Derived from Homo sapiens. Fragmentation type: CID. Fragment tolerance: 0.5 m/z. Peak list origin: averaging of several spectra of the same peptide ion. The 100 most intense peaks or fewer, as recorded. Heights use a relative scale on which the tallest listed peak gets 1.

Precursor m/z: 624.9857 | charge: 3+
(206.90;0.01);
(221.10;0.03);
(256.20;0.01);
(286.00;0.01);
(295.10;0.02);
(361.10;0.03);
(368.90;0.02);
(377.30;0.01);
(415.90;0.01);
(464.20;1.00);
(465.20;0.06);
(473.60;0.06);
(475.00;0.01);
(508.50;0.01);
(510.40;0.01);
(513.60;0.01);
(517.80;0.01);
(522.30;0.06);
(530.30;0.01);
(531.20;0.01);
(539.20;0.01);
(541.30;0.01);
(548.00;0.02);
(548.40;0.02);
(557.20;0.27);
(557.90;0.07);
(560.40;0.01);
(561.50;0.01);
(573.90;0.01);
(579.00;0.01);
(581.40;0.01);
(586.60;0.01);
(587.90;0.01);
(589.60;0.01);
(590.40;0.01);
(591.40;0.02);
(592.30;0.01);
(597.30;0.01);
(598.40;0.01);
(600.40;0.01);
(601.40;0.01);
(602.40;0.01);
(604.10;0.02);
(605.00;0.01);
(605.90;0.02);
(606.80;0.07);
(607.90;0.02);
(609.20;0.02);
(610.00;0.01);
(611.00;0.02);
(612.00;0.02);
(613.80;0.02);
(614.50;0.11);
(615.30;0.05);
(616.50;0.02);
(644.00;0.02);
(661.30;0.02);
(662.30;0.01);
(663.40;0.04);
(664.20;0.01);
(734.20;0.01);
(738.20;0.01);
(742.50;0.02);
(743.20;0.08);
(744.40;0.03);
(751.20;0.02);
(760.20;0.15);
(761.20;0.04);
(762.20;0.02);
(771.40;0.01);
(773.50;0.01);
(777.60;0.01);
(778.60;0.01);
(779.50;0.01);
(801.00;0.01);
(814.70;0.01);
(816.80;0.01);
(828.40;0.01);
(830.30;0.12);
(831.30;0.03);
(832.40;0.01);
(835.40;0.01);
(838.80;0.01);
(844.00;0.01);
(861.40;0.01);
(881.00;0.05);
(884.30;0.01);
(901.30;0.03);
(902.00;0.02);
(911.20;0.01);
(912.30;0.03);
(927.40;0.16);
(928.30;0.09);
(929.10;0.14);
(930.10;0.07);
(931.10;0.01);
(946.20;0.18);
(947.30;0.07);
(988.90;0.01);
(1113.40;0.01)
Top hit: TNANFLVWPPCVEVQR
Match confidence: 90%
Modified residues: none; Monoisotopic mass: 1871.9352 Da; Intensity explained: 58%; Protein's organism: Homo sapiens
Matched peaks: y(8)++ (464.20), y(9)++ (557.20), b(8) (946.20), y(8) (927.40), b(7) (760.20), y(7) (830.30), y(8) isotope (928.30), b(7)-NH3 (743.20), b(8) isotope (947.30), y(10)++ (606.80), b(9)++ (522.30), b(8)++ (473.60), b(7) isotope (761.20), y(7) isotope (831.30), b(6) (661.30)